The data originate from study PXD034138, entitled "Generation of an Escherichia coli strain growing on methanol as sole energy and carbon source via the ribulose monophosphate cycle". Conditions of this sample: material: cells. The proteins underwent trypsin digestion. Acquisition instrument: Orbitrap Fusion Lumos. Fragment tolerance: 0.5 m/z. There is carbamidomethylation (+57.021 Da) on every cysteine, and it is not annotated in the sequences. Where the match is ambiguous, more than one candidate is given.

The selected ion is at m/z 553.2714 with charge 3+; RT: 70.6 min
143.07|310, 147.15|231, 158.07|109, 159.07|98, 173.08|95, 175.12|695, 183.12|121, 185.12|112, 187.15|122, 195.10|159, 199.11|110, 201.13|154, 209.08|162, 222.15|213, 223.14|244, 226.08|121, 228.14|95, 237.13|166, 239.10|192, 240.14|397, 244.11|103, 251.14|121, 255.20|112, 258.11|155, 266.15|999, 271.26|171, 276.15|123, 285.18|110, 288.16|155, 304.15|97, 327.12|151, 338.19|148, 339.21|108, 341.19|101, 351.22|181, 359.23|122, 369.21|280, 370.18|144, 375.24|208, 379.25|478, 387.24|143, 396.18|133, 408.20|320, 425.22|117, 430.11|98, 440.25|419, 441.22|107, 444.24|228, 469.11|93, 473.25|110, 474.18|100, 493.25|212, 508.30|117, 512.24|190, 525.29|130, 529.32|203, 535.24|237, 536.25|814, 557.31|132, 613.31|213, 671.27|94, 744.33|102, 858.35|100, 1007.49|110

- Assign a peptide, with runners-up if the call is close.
  (pyro)-QKFGINENMTHVEK (near certain)

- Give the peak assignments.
  y1 = 147.15, b2-H2O = 222.15, b2 = 240.14, y2-H2O = 258.11, y2 = 276.15, a3 = 359.23, b3-H2O = 369.21, y3 = 375.24, b3 = 387.24, b4 = 444.24, y4 = 512.24, a5 = 529.32, b5 = 557.31, y5 = 613.31, b6 = 671.27, y6 = 744.33, y7 = 858.35

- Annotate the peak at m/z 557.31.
  The peak at m/z 557.31 is b5: the first 5 residues (QKFGI), charge 1+.

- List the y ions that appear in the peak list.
  y1, y2, y3, y4, y5, y6 and y7.